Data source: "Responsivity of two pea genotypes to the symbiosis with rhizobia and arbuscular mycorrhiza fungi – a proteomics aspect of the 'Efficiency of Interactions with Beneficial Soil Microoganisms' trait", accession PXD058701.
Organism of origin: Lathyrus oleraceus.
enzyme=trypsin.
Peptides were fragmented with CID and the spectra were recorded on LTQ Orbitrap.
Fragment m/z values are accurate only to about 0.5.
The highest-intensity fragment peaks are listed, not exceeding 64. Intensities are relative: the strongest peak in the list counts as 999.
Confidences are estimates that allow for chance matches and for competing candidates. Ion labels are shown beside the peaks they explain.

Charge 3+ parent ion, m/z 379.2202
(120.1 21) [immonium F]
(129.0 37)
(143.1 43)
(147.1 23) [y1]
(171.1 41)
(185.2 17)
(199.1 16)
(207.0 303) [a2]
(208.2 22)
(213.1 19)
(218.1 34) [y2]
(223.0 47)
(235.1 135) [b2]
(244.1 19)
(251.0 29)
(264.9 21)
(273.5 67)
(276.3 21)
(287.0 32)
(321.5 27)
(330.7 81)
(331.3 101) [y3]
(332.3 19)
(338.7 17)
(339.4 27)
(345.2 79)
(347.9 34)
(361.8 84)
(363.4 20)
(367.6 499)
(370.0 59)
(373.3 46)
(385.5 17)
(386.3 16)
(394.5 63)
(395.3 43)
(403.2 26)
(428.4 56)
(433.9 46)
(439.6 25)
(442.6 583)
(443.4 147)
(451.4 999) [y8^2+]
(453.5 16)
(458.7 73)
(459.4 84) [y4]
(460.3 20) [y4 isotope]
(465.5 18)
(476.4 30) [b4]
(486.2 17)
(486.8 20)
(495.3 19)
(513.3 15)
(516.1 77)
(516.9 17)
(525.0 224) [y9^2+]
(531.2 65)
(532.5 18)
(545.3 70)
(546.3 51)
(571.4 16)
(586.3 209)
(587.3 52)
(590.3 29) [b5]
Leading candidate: SFKINSQLAK 99%
Modifications: none; Mass error: -0.8 ppm; Backbone bonds with an ion: 8 of 9; Species: Pisum sativum; Observed mass: 1134.639 Da